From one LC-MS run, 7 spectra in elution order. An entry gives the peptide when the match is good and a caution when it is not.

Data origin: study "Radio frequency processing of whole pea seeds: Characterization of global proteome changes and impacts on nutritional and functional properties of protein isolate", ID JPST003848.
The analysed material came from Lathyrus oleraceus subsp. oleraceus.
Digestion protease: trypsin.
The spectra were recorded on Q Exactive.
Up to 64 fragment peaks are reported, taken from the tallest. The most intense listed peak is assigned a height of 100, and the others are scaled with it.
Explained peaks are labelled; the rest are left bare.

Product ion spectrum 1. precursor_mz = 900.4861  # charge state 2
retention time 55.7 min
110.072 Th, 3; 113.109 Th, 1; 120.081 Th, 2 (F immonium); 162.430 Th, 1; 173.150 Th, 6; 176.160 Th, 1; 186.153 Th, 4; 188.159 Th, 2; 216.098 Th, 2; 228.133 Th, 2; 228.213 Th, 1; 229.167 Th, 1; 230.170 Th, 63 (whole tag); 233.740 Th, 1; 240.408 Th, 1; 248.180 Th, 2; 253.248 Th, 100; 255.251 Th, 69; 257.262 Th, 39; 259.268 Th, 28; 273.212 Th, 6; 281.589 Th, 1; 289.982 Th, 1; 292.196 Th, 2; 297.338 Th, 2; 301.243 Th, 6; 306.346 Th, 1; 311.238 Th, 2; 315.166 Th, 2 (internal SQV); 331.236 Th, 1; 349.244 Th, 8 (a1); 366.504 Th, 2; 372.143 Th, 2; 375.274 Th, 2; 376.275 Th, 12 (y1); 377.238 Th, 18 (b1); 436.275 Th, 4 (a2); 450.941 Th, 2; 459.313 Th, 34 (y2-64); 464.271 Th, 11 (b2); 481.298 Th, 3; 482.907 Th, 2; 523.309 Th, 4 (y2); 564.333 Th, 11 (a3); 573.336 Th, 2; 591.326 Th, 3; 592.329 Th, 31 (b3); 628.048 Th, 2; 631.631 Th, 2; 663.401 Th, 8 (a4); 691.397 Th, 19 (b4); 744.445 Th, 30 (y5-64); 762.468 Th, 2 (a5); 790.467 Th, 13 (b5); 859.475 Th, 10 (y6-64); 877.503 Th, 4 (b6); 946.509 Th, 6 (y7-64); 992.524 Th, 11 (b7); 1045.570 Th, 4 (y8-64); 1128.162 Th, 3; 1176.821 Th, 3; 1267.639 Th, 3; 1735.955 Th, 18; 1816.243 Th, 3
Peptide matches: {"(tmt)-FSQVVSN(deam)GLDM(ox)K(tmt)": "90%"}
Calculated monoisotopic mass: 1798.9541 Da | Mass error: +2.0 ppm | Precursor neutral mass: 1798.958 Da | Order taken from the database: G8-D10

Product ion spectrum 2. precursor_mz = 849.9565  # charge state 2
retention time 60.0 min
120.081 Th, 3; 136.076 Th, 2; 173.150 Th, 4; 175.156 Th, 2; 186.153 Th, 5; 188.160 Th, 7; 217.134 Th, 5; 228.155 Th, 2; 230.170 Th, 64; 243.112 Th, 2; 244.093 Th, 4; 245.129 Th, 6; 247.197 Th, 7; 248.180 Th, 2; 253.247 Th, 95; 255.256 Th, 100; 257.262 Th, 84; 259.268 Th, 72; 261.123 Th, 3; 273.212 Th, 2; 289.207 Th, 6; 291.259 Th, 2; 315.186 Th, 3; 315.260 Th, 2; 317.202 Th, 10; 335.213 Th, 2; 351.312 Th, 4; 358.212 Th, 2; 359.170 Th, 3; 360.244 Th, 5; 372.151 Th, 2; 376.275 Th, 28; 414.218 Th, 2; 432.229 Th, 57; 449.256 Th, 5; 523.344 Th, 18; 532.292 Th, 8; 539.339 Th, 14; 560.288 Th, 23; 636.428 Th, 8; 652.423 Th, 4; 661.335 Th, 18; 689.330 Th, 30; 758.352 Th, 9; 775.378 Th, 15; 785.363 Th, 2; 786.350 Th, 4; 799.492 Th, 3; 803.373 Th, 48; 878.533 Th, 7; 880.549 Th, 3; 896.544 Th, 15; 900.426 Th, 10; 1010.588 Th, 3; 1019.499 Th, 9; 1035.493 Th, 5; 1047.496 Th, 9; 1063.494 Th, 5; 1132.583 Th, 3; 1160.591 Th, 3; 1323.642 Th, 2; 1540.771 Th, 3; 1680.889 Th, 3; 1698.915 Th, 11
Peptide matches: unknown
Precursor neutral mass: 1697.898 Da

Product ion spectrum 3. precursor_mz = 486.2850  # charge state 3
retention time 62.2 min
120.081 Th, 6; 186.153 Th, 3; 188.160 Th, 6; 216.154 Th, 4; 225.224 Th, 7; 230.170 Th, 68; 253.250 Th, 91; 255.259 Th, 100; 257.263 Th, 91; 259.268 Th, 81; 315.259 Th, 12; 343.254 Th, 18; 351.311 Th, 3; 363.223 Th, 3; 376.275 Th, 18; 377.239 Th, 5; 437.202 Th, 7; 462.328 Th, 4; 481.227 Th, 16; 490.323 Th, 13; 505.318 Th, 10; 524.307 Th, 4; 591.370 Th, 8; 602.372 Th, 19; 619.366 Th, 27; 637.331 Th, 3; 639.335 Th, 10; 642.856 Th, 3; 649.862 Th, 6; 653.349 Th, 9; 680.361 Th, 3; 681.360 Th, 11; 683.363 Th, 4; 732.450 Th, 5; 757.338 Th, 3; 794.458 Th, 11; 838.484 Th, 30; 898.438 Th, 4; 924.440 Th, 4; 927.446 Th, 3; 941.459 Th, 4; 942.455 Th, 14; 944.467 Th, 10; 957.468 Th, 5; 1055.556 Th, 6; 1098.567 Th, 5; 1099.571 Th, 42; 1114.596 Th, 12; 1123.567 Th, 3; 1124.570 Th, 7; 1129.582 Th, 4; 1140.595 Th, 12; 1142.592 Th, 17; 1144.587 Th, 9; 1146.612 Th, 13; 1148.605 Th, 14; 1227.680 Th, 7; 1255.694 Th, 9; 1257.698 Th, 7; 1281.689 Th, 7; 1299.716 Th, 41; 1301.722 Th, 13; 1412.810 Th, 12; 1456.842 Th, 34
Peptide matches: no peptide assigned
Precursor neutral mass: 1455.833 Da

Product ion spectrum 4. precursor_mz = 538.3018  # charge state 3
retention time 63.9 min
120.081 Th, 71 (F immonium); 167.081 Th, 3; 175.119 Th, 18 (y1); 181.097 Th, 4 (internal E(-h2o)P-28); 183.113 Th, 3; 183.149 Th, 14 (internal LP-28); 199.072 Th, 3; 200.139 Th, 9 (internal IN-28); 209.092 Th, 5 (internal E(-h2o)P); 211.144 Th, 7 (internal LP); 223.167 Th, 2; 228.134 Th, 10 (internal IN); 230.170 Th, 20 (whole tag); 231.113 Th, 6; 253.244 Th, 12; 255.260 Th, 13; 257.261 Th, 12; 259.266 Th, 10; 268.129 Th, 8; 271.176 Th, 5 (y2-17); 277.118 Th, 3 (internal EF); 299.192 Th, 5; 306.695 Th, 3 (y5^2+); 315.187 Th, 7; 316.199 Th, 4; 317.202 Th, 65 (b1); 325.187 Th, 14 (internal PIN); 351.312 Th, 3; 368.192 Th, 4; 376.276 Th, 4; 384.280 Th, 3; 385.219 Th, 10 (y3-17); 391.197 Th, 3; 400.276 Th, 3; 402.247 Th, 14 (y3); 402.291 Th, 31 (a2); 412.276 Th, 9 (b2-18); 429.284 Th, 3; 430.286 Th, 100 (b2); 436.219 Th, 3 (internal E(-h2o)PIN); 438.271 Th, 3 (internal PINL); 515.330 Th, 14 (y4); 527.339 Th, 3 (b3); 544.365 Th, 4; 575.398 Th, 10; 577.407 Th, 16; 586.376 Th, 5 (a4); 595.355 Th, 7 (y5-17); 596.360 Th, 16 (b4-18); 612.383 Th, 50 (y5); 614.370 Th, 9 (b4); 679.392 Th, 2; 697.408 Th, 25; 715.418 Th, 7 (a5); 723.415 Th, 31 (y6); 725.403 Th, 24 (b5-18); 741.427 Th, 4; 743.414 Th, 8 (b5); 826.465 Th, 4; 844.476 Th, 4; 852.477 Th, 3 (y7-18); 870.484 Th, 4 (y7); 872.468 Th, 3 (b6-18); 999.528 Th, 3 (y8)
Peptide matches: {"(tmt)-SLPSEFE(-h2o)PINLR": "75%"}
Precursor neutral mass: 1611.884 Da

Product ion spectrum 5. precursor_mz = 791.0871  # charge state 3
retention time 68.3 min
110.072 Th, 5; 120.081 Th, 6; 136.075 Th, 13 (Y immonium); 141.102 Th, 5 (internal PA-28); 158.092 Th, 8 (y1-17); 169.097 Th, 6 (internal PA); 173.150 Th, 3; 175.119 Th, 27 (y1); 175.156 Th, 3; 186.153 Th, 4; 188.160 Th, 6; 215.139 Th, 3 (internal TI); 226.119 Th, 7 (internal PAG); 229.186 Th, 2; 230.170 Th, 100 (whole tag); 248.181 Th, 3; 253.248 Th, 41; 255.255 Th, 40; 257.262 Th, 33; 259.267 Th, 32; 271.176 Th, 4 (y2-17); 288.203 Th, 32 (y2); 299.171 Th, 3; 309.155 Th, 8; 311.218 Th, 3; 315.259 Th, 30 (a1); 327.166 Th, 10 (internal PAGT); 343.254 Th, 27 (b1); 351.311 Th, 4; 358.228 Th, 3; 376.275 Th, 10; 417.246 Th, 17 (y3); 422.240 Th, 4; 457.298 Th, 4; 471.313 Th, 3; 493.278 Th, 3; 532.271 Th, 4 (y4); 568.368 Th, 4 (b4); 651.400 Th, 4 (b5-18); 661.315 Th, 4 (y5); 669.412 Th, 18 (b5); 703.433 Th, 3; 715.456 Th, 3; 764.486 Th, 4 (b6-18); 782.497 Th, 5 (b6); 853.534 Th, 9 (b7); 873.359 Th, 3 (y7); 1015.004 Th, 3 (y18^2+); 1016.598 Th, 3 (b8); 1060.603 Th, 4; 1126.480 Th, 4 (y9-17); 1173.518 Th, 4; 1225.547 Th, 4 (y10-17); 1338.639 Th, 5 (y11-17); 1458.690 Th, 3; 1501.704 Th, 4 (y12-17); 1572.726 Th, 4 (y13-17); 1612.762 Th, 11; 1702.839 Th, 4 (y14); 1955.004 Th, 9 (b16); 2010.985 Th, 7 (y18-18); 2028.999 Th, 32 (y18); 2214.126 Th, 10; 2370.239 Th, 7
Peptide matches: {"(tmt)-LPAGTIAYLVNRD(-h2o)DEDELR": "45%", "(tmt)-LPAGTIAYLVNRDD(-h2o)EDELR": "45%"}
Precursor neutral mass: 2370.239 Da

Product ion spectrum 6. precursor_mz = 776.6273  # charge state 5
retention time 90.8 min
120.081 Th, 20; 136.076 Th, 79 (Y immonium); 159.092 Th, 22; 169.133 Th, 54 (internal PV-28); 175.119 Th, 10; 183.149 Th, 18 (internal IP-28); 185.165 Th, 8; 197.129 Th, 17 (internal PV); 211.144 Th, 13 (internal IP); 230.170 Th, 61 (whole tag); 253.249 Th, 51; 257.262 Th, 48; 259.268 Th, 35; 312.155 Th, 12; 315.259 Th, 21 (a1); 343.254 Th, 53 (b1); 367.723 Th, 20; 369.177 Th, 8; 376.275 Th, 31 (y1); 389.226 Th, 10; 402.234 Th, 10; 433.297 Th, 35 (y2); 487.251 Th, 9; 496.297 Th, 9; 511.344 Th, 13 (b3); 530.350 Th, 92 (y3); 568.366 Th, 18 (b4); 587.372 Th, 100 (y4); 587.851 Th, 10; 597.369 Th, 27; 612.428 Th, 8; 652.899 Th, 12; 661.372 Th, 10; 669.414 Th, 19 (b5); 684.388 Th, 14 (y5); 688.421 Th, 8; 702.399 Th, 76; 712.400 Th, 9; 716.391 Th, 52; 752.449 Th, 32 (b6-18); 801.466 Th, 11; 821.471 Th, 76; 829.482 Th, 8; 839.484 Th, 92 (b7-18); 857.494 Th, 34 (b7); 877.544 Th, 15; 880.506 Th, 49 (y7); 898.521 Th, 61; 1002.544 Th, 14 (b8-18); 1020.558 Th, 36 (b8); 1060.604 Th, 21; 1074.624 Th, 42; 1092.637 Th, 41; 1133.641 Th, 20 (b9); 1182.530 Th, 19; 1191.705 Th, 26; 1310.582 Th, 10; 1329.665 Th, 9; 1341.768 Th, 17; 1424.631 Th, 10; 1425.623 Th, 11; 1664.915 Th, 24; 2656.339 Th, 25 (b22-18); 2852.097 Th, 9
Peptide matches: {"(tmt)-LPAGTTSYLVNQDDEEDLRLVDLVIPVN(-nh3)GPGK(tmt)": "40%"}
Precursor neutral mass: 3878.100 Da

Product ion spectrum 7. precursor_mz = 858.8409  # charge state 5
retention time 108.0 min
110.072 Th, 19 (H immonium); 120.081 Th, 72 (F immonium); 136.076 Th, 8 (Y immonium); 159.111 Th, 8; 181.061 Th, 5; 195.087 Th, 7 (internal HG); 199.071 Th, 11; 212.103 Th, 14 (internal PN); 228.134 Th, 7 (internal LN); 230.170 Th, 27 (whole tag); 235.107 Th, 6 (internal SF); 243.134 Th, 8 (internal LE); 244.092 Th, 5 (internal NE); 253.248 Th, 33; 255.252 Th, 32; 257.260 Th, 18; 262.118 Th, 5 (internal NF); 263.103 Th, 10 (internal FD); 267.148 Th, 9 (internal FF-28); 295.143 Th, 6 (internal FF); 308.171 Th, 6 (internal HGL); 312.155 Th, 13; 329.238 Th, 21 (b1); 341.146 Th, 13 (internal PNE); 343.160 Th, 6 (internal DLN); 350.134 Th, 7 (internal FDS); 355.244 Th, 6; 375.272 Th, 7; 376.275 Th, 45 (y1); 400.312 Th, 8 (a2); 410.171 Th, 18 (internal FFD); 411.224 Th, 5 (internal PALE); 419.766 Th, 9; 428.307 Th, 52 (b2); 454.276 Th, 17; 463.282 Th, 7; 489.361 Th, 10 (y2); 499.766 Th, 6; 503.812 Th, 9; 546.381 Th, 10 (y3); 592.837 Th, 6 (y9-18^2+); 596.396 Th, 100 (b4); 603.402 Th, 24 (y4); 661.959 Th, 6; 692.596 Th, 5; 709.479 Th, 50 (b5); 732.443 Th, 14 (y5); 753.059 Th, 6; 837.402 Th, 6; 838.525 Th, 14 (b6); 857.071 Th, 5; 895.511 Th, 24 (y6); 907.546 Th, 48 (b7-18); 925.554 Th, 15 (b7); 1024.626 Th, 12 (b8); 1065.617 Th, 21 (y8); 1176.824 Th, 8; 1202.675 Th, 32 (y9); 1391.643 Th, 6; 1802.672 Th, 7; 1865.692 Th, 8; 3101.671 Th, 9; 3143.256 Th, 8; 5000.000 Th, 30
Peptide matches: {"(tmt)-VVPALESVFFDLNFTPNEFDSFDEVHGLYEGGIK(tmt)": "90%"}
Calculated monoisotopic mass: 4289.1614 Da | Mass error: +1.6 ppm | Precursor neutral mass: 4289.168 Da | Order taken from the database: P3-A4, F9-V25, G27-L28